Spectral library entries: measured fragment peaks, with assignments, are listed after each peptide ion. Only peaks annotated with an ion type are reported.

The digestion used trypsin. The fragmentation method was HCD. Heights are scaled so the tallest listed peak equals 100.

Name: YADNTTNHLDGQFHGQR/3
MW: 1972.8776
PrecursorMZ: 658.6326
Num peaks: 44
136.0755 100 immonium Y
175.1187 5 y1
207.1125 44 a2
216.0973 2 internal NT
230.0768 2 internal DN
235.1073 17 b2
249.1322 3 y4(2+)
252.1085 2 internal NH
303.1765 1 y2
322.6674 2 y5(2+)
350.1341 6 b3
353.1566 2 internal TNH
360.1983 12 y3
415.2065 3 y7(2+)
497.2573 10 y4
529.2625 2 y9(2+)
580.5989 3 y15(3+)
597.7907 9 y10(2+)
604.2786 3 y16(3+)
604.6127 3 y16(3+)+i
644.3254 7 y5
646.2997 2 y11-NH3(2+)
652.9581 3 prec-NH3(3+)
654.8113 6 y11(2+)
696.8254 2 y12-NH3(2+)
705.3356 7 y12(2+)
746.8566 2 y13-H2O(2+)
747.3500 3 y13-NH3(2+)
755.8601 9 y13(2+)
772.3832 2 y6
803.8760 2 y14-H2O(2+)
804.3705 5 y14-NH3(2+)
812.8814 10 y14(2+)
829.4049 13 y7
861.3896 3 y15-H2O(2+)
861.8843 13 y15-NH3(2+)
870.3948 27 y15(2+)
896.9088 4 y16-H2O(2+)
897.4021 10 y16-NH3(2+)
905.9130 23 y16(2+)
944.4323 15 y8
1057.5161 10 y9
1194.5764 4 y10
1308.6199 2 y11
Certainty: 99%

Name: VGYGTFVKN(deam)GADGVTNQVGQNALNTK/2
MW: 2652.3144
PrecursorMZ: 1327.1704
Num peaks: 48
129.1019 15 a2
136.0751 10 immonium Y
248.1602 11 y2
345.1759 10 y3-NH3
362.2026 46 y3
371.1662 9 internal GQNA
460.2180 10 b5-H2O
475.2867 30 y4
546.3232 24 y5
597.3008 27 a6
607.2847 33 b6-H2O
625.2955 34 b6
660.3656 32 y6
696.3724 24 a7
706.3538 20 b7-H2O
724.3651 32 b7
788.4247 12 y7
828.4124 10 y8-NH3
845.4460 76 y8
852.4625 28 b8
944.5123 25 y9
949.4797 9 b9-H2O
965.4826 13 y19(2+)
967.4866 75 b9
1072.5714 11 y10
1090.0243 12 b22(2+)
1095.5397 14 b11
1167.5813 16 y23(2+)
1186.6107 19 y11
1210.5671 45 b12
1249.1255 15 y24(2+)
1267.5886 9 b13
1277.6287 10 y25(2+)
1287.6641 33 y12
1318.6543 100 prec-NH3(2+)
1366.6549 21 b14
1443.7513 58 y14
1558.7789 14 y15
1581.7494 9 b16
1629.8118 11 y16
1669.8209 11 y17-NH3
1686.8392 83 y17
1783.8582 9 y18-H2O
1784.8411 14 y18-NH3
1801.8657 85 y18
1808.8746 25 b18
1912.9301 9 y19-NH3
1929.9633 33 y19
Certainty: 99%